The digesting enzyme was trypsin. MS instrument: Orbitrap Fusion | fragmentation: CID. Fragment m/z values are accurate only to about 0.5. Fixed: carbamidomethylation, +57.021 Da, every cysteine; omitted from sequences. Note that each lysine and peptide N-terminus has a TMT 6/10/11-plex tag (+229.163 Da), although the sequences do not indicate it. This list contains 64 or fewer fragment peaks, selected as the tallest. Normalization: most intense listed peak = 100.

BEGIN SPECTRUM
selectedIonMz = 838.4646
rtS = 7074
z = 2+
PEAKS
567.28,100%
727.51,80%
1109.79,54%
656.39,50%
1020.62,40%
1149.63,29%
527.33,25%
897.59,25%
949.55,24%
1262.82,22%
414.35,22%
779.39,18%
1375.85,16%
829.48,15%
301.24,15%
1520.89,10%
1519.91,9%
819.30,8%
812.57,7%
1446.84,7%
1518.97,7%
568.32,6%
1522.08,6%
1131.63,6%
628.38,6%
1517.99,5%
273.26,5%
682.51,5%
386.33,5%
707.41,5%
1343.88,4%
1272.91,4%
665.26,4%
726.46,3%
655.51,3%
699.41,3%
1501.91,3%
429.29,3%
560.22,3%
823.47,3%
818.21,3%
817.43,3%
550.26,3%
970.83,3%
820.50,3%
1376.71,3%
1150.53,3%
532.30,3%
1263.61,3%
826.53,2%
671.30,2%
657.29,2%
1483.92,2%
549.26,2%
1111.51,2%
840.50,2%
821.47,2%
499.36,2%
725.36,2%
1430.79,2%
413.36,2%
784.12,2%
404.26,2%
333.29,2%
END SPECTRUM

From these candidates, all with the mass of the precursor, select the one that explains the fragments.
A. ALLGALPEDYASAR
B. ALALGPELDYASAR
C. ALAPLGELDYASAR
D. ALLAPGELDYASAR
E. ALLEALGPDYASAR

Final answer: E, ALLEALGPDYASAR.

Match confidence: almost certain, 99%
Peak labels: 273.26: a1, 301.24: b1, 333.29: y3, 404.26: y4, 414.35: b2, 499.36: a3, 527.33: b3, 549.26: y5-H2O, 550.26: y5-NH3, 567.28: y5, 568.32: y5 13C, 628.38: a4, 656.39: b4, 657.29: b4 13C, 665.26: y6-NH3, 682.51: y6, 727.51: b5, 779.39: y7, 812.57: a6, 829.48: prec-H2O^2+, 840.50: b6, 897.59: b7, 949.55: y9, 1020.62: y10, 1109.79: b9, 1131.63: y11-H2O, 1149.63: y11, 1150.53: y11 13C, 1262.82: y12, 1343.88: b11, 1375.85: y13, 1376.71: y13 13C, 1430.79: b12, 1483.92: b13-H2O, 1501.91: b13